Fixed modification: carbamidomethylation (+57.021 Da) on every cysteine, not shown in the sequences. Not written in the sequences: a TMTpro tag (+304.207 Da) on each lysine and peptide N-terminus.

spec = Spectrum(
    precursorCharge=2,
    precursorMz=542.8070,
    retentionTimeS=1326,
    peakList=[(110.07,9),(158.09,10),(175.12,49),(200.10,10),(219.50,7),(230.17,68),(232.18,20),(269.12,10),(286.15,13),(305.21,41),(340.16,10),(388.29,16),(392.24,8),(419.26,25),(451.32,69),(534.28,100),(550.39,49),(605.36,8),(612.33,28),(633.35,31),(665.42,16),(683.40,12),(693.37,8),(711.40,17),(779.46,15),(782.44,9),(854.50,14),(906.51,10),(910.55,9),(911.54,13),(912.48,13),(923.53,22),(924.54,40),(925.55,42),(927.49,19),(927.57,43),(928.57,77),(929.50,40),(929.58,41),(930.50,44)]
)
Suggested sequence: SYGVAQR, firm, 99%
Elemental formula: C41[13C]7H78N12[15N]2O14 | Mass error: -0.3 ppm | Explained intensity: 18% | Cleavages seen: 5 of 6 | Neutral mass: 1083.599 Da | Stretches of unproven order: Y2-G3
Fragment assignments: y1-17 at 158.09, y1 at 175.12, y2-17 at 286.15, tag ion at 305.21, b1 at 392.24, b3 at 612.33, a4 at 683.40, y6 at 693.37, b4 at 711.40, b5 at 782.44

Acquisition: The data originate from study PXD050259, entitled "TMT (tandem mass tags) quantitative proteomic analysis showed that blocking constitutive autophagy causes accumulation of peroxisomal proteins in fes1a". Sample organism: Arabidopsis thaliana. Sample details: material: seedlings; medium: MS solid medium. The digest was prepared with trypsin. Fragmentation: HCD; instrument: Q Exactive HF.